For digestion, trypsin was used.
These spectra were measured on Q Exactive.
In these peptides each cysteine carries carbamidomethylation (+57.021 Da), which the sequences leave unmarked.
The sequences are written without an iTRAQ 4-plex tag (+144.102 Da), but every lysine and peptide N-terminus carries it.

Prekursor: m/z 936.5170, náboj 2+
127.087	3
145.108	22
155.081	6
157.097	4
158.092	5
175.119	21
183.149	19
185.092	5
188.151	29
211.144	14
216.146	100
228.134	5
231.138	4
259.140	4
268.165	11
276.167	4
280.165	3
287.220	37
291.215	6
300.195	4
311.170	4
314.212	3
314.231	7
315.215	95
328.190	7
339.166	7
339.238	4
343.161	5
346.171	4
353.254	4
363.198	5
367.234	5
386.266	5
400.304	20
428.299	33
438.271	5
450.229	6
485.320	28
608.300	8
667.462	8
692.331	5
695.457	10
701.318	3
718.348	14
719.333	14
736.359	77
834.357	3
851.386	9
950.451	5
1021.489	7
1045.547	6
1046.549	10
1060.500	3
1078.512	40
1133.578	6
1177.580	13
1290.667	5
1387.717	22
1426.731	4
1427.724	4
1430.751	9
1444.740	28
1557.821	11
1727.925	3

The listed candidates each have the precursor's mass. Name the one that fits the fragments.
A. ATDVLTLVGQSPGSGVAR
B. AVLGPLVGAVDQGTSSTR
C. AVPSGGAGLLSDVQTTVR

Candidate B. Matches (b and y ions) = 2 for A, 20 for B and 4 for C.

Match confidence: 0.99
Peak annotations: 127.087: int. GP-CO, 145.108: whole tag, 155.081: int. GP, 157.097: int. VG, 158.092: y1-NH3, 175.119: y1, 183.149: int. PL-CO, 188.151: a1, 211.144: int. PL, 216.146: b1, 228.134: int. VGA, 259.140: y2-NH3, 268.165: int. LGP, 276.167: y2, 287.220: a2, 315.215: b2, 343.161: int. VDQ, 346.171: y3-NH3, 363.198: y3, 367.234: int. VLGP, 400.304: a3, 428.299: b3, 438.271: int. PLVGA, 450.229: y4, 485.320: b4, 608.300: y6, 667.462: a6, 695.457: b6, 718.348: y7-H2O, 719.333: y7-NH3, 736.359: y7, 834.357: y8-NH3, 851.386: y8, 950.451: y9, 1021.489: y10, 1060.500: y11-H2O, 1078.512: y11, 1177.580: y12, 1290.667: y13, 1387.717: y14, 1426.731: y15-H2O, 1427.724: y15-NH3, 1444.740: y15, 1557.821: y16